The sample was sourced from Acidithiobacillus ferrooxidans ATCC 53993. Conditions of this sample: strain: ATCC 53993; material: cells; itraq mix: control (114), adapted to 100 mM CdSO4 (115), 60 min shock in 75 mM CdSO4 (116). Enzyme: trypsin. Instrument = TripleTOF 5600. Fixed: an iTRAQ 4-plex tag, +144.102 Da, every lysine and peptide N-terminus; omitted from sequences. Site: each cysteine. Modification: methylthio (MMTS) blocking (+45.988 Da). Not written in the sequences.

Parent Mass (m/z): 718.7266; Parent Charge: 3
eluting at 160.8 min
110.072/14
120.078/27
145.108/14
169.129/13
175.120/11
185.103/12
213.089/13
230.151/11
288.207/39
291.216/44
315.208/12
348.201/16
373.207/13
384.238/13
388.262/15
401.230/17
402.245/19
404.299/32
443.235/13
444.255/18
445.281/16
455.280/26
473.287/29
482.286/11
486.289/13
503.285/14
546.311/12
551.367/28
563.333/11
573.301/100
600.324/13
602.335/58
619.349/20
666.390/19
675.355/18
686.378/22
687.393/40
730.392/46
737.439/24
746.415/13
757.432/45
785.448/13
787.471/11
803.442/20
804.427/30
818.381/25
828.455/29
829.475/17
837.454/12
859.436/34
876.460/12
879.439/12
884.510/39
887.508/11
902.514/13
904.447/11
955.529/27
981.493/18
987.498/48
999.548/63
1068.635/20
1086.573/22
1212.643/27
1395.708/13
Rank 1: LGSAEQEQVLAFADFLK (confident, 99%)
Mods: only the fixed ones
Elemental formula: C93[13C]6H156N22[15N]2O29
Backbone bonds with an ion: 14 of 16
Protein match: Crp/Fnr family transcriptional regulator (DN052_09000, A0A2W1KDL5)
Order not fixed by the main ion series: L1-S3
Annotation: b5 = 602.34, b8 = 987.50, b6 = 730.39, y1 = 291.22, y6 = 884.51, b7 = 859.44, y2 = 404.30, b4 = 473.29, y3 = 551.37, imm F = 120.08, y7 = 955.53, b4-H2O = 455.28, y5 = 737.44, b9 = 1086.57, y8 = 1068.64, b3 = 402.25, y4 = 666.39, b3-H2O = 384.24